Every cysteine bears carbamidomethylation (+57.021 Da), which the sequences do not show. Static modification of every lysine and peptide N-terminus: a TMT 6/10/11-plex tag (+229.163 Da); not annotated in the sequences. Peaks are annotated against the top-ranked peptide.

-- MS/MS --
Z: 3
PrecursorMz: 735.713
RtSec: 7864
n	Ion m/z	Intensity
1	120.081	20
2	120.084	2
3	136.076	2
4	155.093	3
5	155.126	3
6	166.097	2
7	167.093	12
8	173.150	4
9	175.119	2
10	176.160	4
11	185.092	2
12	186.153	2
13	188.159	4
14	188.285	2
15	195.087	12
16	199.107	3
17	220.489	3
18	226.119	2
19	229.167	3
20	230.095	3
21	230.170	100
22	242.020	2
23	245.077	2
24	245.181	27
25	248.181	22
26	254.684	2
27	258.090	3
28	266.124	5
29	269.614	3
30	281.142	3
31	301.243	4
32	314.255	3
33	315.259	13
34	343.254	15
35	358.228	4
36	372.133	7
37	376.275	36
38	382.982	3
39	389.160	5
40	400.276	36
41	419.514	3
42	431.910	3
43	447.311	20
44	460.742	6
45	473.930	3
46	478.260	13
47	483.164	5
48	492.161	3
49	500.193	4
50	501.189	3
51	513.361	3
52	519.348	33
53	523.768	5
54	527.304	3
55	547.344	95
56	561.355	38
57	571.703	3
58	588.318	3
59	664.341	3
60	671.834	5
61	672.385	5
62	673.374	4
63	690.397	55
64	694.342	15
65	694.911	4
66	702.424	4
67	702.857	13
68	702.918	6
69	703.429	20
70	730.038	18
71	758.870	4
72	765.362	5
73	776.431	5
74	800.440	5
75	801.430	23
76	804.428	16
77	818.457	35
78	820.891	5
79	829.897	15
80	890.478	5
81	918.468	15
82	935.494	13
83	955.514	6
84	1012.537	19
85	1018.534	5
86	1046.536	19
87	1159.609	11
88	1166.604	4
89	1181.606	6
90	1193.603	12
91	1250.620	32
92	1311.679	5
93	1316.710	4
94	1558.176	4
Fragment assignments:
  120.081 F immonium
  167.093 int. GH-CO
  195.087 int. GH
  230.095 int. PC-CO
  230.170 tag ion
  258.090 int. PC
  266.124 int. HQ
  315.259 a1
  343.254 b1
  372.133 int. PCN
  376.275 y1
  400.276 b2
  447.311 y2
  478.260 y6++
  500.193 int. PCNQ
  519.348 a3
  547.344 b3
  561.355 y3
  672.385 y4-H2O
  673.374 y4-NH3
  690.397 y4
  694.342 b10++
  730.038 precursor-NH3+++
  776.431 a5
  800.440 y5-H2O
  801.430 y5-NH3
  804.428 b5
  818.457 y5
  820.891 y12-H2O++
  829.897 y12++
  890.478 a6
  918.468 b6
  955.514 y6
  1012.537 y7
  1018.534 a7
  1046.536 b7
  1159.609 y8
  1193.603 b8
  1250.620 b9
ID: LGFPCNQFGHQENAK 99%
Modified residues: only the fixed ones
Monoisotopic mass: 2204.1203 Da
Bond coverage: 13 of 14
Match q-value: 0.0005
Protein match: Glutathione peroxidase 1 (GPX1, P07203)
Position in protein: 74-88
Protein's organism: Homo sapiens
Measured neutral mass: 2204.117 Da
Cleavage: one end was not made by the enzyme
Order not shown by the fragments: P4-C5

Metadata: This sample is of Homo sapiens origin. Proteins were cut into peptides with trypsin. Mass spectrometer: Q Exactive. Fragmentation method: HCD.